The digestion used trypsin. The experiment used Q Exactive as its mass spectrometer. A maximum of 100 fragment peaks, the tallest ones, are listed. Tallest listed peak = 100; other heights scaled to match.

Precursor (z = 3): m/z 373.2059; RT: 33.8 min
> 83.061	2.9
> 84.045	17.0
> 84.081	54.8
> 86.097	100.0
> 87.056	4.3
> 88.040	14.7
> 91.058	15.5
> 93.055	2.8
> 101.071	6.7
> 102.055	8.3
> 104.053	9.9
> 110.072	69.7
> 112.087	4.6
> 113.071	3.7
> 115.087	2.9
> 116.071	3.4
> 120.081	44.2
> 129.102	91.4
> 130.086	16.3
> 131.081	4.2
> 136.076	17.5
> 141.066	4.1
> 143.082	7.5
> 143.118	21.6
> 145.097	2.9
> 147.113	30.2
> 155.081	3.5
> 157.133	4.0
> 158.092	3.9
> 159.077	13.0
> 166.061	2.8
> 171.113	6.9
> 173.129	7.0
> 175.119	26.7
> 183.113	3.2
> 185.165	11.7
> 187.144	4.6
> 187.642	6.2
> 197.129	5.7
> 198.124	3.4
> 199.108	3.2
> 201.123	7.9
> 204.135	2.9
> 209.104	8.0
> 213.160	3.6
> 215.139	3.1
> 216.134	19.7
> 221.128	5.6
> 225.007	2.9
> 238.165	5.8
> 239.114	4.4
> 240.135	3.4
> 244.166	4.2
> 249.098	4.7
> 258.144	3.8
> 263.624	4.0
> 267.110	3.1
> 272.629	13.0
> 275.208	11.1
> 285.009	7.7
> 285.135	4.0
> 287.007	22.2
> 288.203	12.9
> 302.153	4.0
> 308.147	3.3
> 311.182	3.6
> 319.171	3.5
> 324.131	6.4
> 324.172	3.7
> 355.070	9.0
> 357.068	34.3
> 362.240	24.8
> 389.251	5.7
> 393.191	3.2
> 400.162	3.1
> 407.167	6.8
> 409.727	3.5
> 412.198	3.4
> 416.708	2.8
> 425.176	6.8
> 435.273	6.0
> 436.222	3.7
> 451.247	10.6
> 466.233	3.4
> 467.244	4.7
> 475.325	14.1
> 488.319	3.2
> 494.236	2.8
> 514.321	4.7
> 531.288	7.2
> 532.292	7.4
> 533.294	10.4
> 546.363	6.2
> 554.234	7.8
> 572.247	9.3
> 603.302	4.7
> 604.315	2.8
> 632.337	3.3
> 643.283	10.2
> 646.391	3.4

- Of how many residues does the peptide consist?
  Number of residues: 10.

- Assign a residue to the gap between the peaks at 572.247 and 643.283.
  It works out to 71.036, which fits alanine (A) (residue mass 71.037).

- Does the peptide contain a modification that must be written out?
  No modifications to list.

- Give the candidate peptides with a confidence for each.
  1) DAHTFALSKK	very strong

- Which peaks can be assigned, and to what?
  y1 147.11, y2 275.21, y3 362.24, y4 475.33, y4++ 238.17, y5 546.36, y8+++ 311.18, b3 324.13, b4 425.18, b5 572.25, b6 643.28, y1-H2O 129.10, y1-NH3 130.09, b4-H2O 407.17, b5-H2O 554.23, a1 88.04, a2 159.08, imm. K-NH3 84.08, imm. L/I 86.10, imm. H 110.07, imm. F 120.08